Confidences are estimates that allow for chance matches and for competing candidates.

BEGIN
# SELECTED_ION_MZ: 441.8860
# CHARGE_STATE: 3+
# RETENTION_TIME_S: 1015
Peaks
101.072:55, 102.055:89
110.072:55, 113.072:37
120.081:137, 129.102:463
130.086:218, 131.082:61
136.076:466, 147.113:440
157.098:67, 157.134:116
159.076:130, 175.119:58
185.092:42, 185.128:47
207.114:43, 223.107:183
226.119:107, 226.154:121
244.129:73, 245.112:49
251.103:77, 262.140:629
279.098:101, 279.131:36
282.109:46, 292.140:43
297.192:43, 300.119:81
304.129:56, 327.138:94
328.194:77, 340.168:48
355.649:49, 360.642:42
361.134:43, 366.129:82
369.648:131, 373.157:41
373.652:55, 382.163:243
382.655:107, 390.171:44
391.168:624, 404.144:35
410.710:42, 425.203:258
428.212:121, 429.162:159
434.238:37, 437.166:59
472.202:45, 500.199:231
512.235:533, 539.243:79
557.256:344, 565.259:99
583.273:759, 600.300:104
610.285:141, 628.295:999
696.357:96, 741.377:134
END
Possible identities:
1. KPSDEAIASYDK (prob. 0.99)
Modified residues: none
Formula: C57H90N14O22
Precursor error: +0.6 ppm
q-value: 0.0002
Neutral mass: 1322.636 Da
What each peak is:
102.055	E immonium
129.102	y1-H2O
130.086	y1-NH3
131.082	int AS-CO
136.076	Y immonium
147.113	y1
157.098	b3++
157.134	int AI-CO
159.076	int AS
185.092	int PS
185.128	int AI
223.107	int SY-CO
226.154	b2
244.129	y2-H2O
245.112	y2-NH3
251.103	int SY
262.140	y2
279.098	int YD
279.131	b5++
282.109	int PSD-H2O
292.140	y5++
300.119	int PSD
340.168	y6-NH3++
366.129	int SYD
425.203	y3
428.212	b4
429.162	int PSDE
437.166	int ASYD
500.199	int PSDEA
512.235	y4
539.243	b5-H2O
557.256	b5
565.259	y5-H2O
583.273	y5
600.300	a6
610.285	b6-H2O
628.295	b6
696.357	y6
741.377	b7

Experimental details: Proteins were cut into peptides with trypsin. MS/MS on Q Exactive HF, fragmentation by HCD.